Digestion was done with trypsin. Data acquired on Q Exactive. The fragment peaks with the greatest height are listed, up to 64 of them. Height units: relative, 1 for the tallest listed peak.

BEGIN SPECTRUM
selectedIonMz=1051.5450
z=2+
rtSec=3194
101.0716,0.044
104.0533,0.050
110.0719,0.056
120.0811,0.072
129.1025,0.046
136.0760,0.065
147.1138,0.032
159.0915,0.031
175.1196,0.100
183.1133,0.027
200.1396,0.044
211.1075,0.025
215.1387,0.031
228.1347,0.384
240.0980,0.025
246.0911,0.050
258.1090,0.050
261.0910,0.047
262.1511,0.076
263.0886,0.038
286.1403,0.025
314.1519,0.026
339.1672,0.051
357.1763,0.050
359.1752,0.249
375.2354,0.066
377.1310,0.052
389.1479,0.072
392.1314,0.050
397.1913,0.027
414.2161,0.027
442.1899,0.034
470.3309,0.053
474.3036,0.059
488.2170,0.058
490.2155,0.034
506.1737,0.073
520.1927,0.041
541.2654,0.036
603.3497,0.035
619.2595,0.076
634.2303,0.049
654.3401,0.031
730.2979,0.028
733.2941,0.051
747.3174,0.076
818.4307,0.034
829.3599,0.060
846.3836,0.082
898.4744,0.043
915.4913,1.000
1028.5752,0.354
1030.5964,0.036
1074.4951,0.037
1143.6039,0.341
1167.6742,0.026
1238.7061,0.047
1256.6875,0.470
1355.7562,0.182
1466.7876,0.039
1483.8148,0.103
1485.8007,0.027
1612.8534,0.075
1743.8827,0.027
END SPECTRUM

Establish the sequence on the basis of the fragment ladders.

Given a precursor m/z of 1051.5450 and a charge of 2+, the neutral mass equals 2101.075 Da.

The y series is read from the C-terminus and starts from water plus a proton (19.018):
y1 175.1196: +156.1018 = R
y2 262.1511: +87.0315 = S
y3 375.2354: +113.0843 = L/I
y4 474.3036: +99.0682 = V
y5 603.3497: +129.0461 = E
y7 818.4307: +215.0810 = perhaps N + T, or Q + S (order unknown)
y8 915.4913: +97.0606 = P
y9 1028.5752: +113.0839 = L/I
y10 1143.6039: +115.0287 = D
y11 1256.6875: +113.0836 = L/I
y12 1355.7562: +99.0687 = V
y13 1483.8148: +128.0586 = Q
y14 1612.8534: +129.0386 = E
y15 1743.8827: +131.0293 = M
The last y ion falls 358.20 short of MH+, which corresponds to an unassigned stretch

b ions, from the N-terminus, starting at a proton (1.007):
b2 228.1347: +227.1274 = perhaps A + R, or L/I + N, or Q + V (order unknown)
b3 359.1752: +131.0405 = M
b4 490.2155: +131.0403 = M
b5 619.2595: +129.0440 = E
b6 747.3174: +128.0579 = Q
b7 846.3836: +99.0662 = V
b9 1074.4951: +228.1115 = perhaps D + L/I, or E + V, or M + P (order unknown)

So far the sequence reads [gap 227.1274]MMEQVLDLP[gap 215.0810]EVLSR, with masses in place of the unread parts. Read L as L or I.

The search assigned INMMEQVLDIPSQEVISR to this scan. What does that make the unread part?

The gap of 227.1274 is IN, calculated 227.127.
The gap of 215.0810 is SQ, calculated 215.091.
The whole peptide comes to 2101.055 Da, against 2101.075 measured.

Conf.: fairly high, 90%
What each peak is:
* 101.0716 = Q immonium
* 104.0533 = M immonium
* 175.1196 = y1
* 200.1396 = a2
* 211.1075 = b2-NH3
* 228.1347 = b2
* 240.0980 = int. EQ-H2O
* 246.0911 = int. NM
* 258.1090 = int. EQ
* 261.0910 = int. ME
* 262.1511 = y2
* 263.0886 = int. MM
* 339.1672 = int. EQV-H2O
* 357.1763 = int. EQV
* 359.1752 = b3
* 375.2354 = y3
* 377.1310 = int. NMM
* 389.1479 = int. MEQ
* 392.1314 = int. MME
* 474.3036 = y4
* 488.2170 = int. MEQV
* 490.2155 = b4
* 506.1737 = int. NMME
* 520.1927 = int. MMEQ
* 541.2654 = int. PSQEV
* 603.3497 = y5
* 619.2595 = b5
* 730.2979 = b6-NH3
* 747.3174 = b6
* 818.4307 = y7
* 829.3599 = b7-NH3
* 846.3836 = b7
* 915.4913 = y8
* 1028.5752 = y9
* 1074.4951 = b9
* 1143.6039 = y10
* 1256.6875 = y11
* 1355.7562 = y12
* 1466.7876 = y13-NH3
* 1483.8148 = y13
* 1612.8534 = y14
* 1743.8827 = y15